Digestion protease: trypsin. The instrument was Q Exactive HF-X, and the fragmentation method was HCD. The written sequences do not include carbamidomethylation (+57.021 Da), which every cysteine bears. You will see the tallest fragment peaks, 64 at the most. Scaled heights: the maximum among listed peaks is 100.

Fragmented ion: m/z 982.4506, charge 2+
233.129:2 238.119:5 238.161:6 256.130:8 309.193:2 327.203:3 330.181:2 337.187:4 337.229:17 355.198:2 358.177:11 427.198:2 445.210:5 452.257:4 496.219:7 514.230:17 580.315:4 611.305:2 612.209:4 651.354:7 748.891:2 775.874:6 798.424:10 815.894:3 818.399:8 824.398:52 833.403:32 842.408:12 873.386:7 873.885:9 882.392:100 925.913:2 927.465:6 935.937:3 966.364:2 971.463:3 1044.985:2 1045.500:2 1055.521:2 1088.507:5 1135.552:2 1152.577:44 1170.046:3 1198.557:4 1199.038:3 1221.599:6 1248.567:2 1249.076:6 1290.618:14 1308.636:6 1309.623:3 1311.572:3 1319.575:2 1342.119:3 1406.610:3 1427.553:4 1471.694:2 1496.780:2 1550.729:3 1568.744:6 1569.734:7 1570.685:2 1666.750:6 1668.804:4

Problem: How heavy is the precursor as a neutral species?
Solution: 1962.887 Da, calculated as (m/z − 1.00728) × 2.

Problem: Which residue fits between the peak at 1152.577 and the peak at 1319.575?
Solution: Observed difference: 166.998. Matching residue: serine (S) with phosphorylation. Residue mass: 166.998.

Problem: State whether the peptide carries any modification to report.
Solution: Yes. Reportable: phosphorylation on S7 and a heavy SILAC label on R17.

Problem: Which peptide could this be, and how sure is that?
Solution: {"LSPPYSS[+79.9663]PQEFAQDVGR[+6.0201]": "secure"}

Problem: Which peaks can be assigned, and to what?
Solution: 882.392 (y15++), 1152.577 (y10+), 833.403 (y15-H3PO4++), 337.229 (y3+), 358.177 (internal PPY), 798.424 (y7+), 873.885 (y15-NH3++), 873.386 (y15-H2O++), 651.354 (y6+), 1569.734 (y14-H3PO4+ isotope), 238.161 (y2+), 1308.636 (y12-H3PO4+), 1221.599 (y11-H3PO4+), 1568.744 (y14-H3PO4+), 927.465 (y8+), 445.210 (internal SPPY), 452.257 (y4+), 612.209 (internal PPYSS[+79.9663]), 580.315 (y5+), 1406.610 (y12+), 611.305 (y11-H3PO4++), 925.913 (y16++), 1319.575 (y11+), 1055.521 (y9+), 1135.552 (y10-NH3+), 1471.694 (y13-H3PO4+)

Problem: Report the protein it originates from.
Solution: Transcription intermediary factor 1-beta (TRIM28, Q13263), residues 751 to 767.